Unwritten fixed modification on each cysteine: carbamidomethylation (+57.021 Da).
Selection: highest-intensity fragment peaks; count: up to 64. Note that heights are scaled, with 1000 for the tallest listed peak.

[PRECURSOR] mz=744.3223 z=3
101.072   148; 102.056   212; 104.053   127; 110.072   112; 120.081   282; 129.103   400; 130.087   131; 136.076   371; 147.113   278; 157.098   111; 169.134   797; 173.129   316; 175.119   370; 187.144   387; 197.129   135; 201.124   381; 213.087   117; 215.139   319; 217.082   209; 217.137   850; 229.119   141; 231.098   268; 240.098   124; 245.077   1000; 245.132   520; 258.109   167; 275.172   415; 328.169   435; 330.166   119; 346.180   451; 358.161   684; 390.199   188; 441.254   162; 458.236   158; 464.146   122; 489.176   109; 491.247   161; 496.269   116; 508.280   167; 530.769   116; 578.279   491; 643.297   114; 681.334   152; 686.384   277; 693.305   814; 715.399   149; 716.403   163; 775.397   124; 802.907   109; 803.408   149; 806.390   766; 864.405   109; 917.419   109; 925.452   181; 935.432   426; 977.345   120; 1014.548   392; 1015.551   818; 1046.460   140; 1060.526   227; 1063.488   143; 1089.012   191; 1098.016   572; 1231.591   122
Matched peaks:
* 147.113 = y1
* 275.172 = y3
* 390.199 = y4
* 491.247 = y5
* 578.279 = y6
* 693.305 = y7
* 806.390 = y8
* 935.432 = y9
* 1063.488 = y10
* 245.132 = b2
* 346.180 = b3
* 129.103 = y1-H2O
* 130.087 = y1-NH3
* 201.124 = y2-NH3
* 917.419 = y9-H2O
* 1046.460 = y10-NH3
* 328.169 = b3-H2O
* 441.254 = b4-H2O
* 217.137 = a2
* 358.161 = ELD internal
* 464.146 = DSM[Oxidation]N internal
* 101.072 = imm(Q)
* 102.056 = imm(E)
* 104.053 = imm(M)
Proposed peptides: {"LMTIMDSM[Oxidation]NDQELDSTDGAK": "65%", "LMTIM[Oxidation]DSMNDQELDSTDGAK": "35%"}
Localization is not certain.
From protein: Signal recognition particle subunit SRP54 (SRP54, P61011)
Position in protein: 375-394
Taxon: Homo sapiens

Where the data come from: Organism: Homo sapiens. The sample: material: bladder tissue; method: LC-MS/MS, Q Exactive HF. For digestion, trypsin was used. Fragmented by HCD.